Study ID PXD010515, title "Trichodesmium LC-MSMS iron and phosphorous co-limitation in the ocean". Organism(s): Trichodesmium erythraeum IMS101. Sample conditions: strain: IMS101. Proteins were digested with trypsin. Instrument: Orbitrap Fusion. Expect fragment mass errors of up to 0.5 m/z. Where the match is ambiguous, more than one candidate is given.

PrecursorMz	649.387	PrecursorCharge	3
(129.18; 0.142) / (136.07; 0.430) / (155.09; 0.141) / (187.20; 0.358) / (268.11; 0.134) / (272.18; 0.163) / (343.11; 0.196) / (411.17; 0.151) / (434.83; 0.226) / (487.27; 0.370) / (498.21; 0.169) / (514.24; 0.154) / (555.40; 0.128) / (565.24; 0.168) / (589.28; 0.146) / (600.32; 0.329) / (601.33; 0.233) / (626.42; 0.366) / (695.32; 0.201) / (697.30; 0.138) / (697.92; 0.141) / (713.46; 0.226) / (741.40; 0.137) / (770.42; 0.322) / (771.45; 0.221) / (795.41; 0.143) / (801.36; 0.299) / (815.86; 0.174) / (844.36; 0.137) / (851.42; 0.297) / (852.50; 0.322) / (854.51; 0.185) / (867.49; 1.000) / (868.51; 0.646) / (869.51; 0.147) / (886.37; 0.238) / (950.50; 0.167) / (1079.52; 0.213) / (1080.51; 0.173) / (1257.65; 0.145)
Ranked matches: {"KPAELVGVGVEPGLIAQIR": "confident"}
Mods: none
Chemical formula: C88H152N24O25
Matched intensity: 49%
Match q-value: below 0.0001
Measured neutral mass: 1945.139 Da
Residues the ladder does not order: K1-G7, V8-G9, A16-I18
Peak assignments:
(129.18; 0.142) [?] / (136.07; 0.430) [?] / (155.09; 0.141) [?] / (187.20; 0.358) [?] / (268.11; 0.134) [?] / (272.18; 0.163) [?] / (343.11; 0.196) [?] / (411.17; 0.151) [?] / (434.83; 0.226) [?] / (487.27; 0.370) [y4] / (498.21; 0.169) [?] / (514.24; 0.154) [?] / (555.40; 0.128) [?] / (565.24; 0.168) [?] / (589.28; 0.146) [b12^2] / (600.32; 0.329) [y5] / (601.33; 0.233) [?] / (626.42; 0.366) [y12^2] / (695.32; 0.201) [b7] / (697.30; 0.138) [?] / (697.92; 0.141) [?] / (713.46; 0.226) [y6] / (741.40; 0.137) [?] / (770.42; 0.322) [y7] / (771.45; 0.221) [?] / (795.41; 0.143) [?] / (801.36; 0.299) [?] / (815.86; 0.174) [?] / (844.36; 0.137) [?] / (851.42; 0.297) [b9] / (852.50; 0.322) [?] / (854.51; 0.185) [?] / (867.49; 1.000) [y8] / (868.51; 0.646) [y8 isotope] / (869.51; 0.147) [?] / (886.37; 0.238) [b18^2] / (950.50; 0.167) [b10] / (1079.52; 0.213) [b11] / (1080.51; 0.173) [b11 isotope] / (1257.65; 0.145) [?]